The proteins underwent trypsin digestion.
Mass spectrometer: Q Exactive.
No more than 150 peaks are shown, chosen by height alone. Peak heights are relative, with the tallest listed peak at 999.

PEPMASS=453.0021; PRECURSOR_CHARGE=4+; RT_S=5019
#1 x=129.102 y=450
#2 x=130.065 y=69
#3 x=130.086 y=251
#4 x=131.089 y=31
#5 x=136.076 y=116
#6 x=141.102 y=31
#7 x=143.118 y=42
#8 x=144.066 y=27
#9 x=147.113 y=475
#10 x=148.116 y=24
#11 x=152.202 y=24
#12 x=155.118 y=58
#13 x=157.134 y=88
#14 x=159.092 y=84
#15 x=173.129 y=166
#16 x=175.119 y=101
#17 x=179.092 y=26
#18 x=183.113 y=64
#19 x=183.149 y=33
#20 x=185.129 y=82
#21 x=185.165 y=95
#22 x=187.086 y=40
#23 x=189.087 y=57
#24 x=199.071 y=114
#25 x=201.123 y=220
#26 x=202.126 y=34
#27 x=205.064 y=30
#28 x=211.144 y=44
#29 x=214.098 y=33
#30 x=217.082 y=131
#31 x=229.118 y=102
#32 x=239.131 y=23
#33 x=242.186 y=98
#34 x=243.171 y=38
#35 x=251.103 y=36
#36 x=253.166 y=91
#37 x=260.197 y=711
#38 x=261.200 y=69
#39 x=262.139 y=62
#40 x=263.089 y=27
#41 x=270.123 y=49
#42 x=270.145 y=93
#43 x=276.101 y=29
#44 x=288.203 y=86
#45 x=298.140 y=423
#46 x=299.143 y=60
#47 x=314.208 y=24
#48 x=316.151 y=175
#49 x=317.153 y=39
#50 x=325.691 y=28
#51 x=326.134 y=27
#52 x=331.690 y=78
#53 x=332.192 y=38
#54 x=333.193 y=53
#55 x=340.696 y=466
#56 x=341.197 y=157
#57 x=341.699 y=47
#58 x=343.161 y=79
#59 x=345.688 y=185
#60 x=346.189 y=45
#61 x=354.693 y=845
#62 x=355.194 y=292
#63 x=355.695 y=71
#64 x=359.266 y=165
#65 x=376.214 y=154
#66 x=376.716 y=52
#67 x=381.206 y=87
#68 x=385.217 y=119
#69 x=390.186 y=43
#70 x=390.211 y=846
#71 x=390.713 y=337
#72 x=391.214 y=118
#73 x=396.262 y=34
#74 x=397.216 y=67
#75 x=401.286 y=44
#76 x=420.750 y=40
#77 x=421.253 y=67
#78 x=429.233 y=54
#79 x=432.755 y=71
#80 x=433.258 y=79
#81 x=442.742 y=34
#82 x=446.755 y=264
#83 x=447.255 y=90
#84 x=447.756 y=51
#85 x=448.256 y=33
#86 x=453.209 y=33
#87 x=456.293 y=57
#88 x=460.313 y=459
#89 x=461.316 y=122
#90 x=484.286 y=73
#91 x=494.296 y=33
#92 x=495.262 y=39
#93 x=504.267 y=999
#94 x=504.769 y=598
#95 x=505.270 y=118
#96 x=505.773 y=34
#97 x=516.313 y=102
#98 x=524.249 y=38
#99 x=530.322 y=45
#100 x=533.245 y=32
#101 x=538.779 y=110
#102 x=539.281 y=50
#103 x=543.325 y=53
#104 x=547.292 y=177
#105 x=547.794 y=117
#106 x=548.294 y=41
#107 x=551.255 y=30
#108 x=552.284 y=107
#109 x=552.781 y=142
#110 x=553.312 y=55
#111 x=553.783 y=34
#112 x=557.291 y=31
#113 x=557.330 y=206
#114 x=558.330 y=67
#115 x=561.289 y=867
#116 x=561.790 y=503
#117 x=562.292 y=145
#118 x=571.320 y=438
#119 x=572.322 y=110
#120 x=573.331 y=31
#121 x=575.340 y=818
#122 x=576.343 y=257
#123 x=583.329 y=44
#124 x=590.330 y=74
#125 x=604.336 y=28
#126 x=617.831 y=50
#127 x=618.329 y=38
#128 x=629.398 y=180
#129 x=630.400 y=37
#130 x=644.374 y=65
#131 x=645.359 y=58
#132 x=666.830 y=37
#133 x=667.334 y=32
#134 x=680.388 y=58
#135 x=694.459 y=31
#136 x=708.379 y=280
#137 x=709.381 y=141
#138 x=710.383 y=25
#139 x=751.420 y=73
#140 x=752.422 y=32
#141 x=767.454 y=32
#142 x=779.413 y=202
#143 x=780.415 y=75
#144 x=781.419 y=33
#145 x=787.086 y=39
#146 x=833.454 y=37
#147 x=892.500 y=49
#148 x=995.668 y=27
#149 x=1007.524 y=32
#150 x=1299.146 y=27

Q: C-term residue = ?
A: Lysine (K)

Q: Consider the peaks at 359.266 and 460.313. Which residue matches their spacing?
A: A difference of 101.047 is observed; it matches threonine (T), residue mass 101.048.

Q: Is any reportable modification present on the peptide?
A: No, none.

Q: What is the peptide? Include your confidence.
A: LRDVSHALDNIDTVLK (confidence 99%)

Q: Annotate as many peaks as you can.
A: y1-H2O at 129.102 | y1-NH3 at 130.086 | y1-NH3 iso1 at 131.089 | y1 at 147.113 | y1 iso1 at 148.116 | internal AL-CO at 157.134 | internal TV-CO at 173.129 | internal TV-H2O at 183.113 | internal AL at 185.129 | internal DT-CO at 189.087 | internal DT-H2O at 199.071 | internal TV at 201.123 | internal TV iso1 at 202.126 | internal DT at 217.082 | internal LD at 229.118 | y2-H2O at 242.186 | y2-NH3 at 243.171 | b2-NH3 at 253.166 | y2 at 260.197 | y2 iso1 at 261.200 | internal DTV-H2O at 298.140 | internal DTV-H2O iso1 at 299.143 | internal TVL at 314.208 | internal DTV at 316.151 | internal DTV iso1 at 317.153 | internal LDN at 343.161 | b6-H2O 2+ at 345.688 | b6-H2O 2+ iso1 at 346.189 | b6 2+ at 354.693 | b6 2+ iso1 at 355.194 | b6 2+ iso2 at 355.695 | y3 at 359.266 | b7-H2O 2+ at 381.206 | b3 at 385.217 | b7 2+ at 390.211 | b7 2+ iso1 at 390.713 | b7 2+ iso2 at 391.214 | internal IDTV at 429.233 | b8 2+ at 446.755 | b8 2+ iso1 at 447.255 | b8 2+ iso2 at 447.756 | b8 2+ iso3 at 448.256 | a4 at 456.293 | y4 at 460.313 | y4 iso1 at 461.316 | b4 at 484.286 | b9-H2O 2+ at 495.262 | b9 2+ at 504.267 | b9 2+ iso1 at 504.769 | b9 2+ iso2 at 505.270 | b9 2+ iso3 at 505.773 | a5 at 543.325 | b10-H2O 2+ at 552.284 | b10-NH3 2+ at 552.781 | b5-H2O at 553.312 | y5-H2O at 557.330 | y5-H2O iso1 at 558.330 | b10 2+ at 561.289 | b10 2+ iso1 at 561.790 | b10 2+ iso2 at 562.292 | b5 at 571.320 | b5 iso1 at 572.322 | b5 iso2 at 573.331 | y5 at 575.340 | y5 iso1 at 576.343 | b11 2+ at 617.831 | b11 2+ iso1 at 618.329 | b12-NH3 2+ at 666.830 | b12-NH3 2+ iso1 at 667.334 | a6 at 680.388 | b6 at 708.379 | b6 iso1 at 709.381 | b6 iso2 at 710.383 | a7 at 751.420 | a7 iso1 at 752.422 | b7 at 779.413 | b7 iso1 at 780.415 | b7 iso2 at 781.419 | b8 at 892.500 | b9 at 1007.524

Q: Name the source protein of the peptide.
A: Prominin 1 b (A0A8C4I9I1), residues 354 to 369 (other genes whose proteins hold it: 9).